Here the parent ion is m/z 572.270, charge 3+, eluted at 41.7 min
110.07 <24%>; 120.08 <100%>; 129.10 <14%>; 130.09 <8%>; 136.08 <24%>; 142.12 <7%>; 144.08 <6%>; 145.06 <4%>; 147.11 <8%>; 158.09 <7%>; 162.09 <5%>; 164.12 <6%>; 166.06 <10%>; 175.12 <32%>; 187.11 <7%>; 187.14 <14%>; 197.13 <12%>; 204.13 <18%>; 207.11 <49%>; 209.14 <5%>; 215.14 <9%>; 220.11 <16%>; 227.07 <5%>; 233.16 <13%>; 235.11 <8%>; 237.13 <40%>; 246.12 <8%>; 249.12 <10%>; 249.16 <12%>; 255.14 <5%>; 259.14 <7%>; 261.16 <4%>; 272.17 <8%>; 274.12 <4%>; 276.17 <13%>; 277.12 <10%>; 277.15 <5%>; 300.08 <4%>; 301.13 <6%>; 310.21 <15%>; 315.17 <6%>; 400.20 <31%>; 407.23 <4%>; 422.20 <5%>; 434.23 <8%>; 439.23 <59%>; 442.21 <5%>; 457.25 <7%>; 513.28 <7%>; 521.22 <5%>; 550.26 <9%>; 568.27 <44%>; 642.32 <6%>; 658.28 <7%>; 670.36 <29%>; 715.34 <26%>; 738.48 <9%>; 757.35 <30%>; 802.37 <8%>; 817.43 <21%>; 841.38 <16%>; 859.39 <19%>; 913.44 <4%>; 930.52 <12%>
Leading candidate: VHYLEDVGSFEYTR
Certainty: 99%
PTMs: none; Chemical formula: C78H111N19O25; Monoisotopic mass: 1713.7999 Da; Bonds covered: 12 of 13; Protein: Geranylgeranyl pyrophosphate synthase (GGPS1, O95749)
Assigned peaks: 175.12 y1 | 276.17 y2 | 439.23 y3 | 568.27 y4 | 715.34 y5 | 802.37 y6 | 859.39 y7 | 237.13 b2 | 400.20 b3 | 513.28 b4 | 642.32 b5 | 757.35 b6 | 913.44 b8 | 158.09 y1-NH3 | 259.14 y2-NH3 | 422.20 y3-NH3 | 550.26 y4-H2O | 841.38 y7-H2O | 209.14 a2 | 145.06 int(GS) | 207.11 int(SF-CO) | 235.11 int(SF) | 249.12 int(FE-CO) | 249.16 int(YL-CO) | 277.12 int(FE) | 277.15 int(YL) | 301.13 int(HY) | 521.22 int(YLED) | 110.07 immonium H | 120.08 immonium F | 136.08 immonium Y

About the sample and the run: Biological source: Homo sapiens. The technique used to fragment the peptides was HCD.